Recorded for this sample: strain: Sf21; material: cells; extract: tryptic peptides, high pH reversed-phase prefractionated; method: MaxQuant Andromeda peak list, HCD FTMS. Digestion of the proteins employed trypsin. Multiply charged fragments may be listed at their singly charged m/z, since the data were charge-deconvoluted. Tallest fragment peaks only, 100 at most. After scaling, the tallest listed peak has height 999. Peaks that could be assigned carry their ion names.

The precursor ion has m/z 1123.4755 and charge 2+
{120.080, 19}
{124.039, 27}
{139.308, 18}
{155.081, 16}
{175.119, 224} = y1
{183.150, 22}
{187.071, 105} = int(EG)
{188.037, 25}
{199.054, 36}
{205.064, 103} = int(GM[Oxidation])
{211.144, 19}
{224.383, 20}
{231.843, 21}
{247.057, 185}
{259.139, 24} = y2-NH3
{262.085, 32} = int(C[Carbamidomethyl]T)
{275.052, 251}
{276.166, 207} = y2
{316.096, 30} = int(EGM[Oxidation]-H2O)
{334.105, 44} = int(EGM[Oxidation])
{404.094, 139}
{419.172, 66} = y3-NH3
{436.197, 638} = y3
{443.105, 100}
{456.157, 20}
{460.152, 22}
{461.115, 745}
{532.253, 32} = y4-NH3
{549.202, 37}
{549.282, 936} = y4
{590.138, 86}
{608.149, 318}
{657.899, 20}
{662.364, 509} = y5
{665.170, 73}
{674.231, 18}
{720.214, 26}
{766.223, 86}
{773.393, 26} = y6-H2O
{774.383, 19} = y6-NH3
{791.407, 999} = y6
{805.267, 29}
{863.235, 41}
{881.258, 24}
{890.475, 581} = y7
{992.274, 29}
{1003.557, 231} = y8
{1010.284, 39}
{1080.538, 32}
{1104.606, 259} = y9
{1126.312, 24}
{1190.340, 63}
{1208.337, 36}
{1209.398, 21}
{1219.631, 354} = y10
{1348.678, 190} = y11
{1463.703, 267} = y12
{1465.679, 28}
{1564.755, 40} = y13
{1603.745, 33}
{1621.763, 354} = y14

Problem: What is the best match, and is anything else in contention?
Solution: {"C[Carbamidomethyl]MEGM[Oxidation]GTDEDTLVEILC[Carbamidomethyl]TR": "90%", "C[Carbamidomethyl]M[Oxidation]EGMGTDEDTLVEILC[Carbamidomethyl]TR": "5%"}

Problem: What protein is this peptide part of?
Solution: Annexin (SFRICE_029942, A0A2H1W009, Spodoptera frugiperda), residues 99 to 117 (not unique: other genes encoding it, 1).

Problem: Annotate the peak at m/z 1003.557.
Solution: The peak at m/z 1003.557 is assigned to y8, which represents the last 8 residues (LVEILCTR), charge 1+.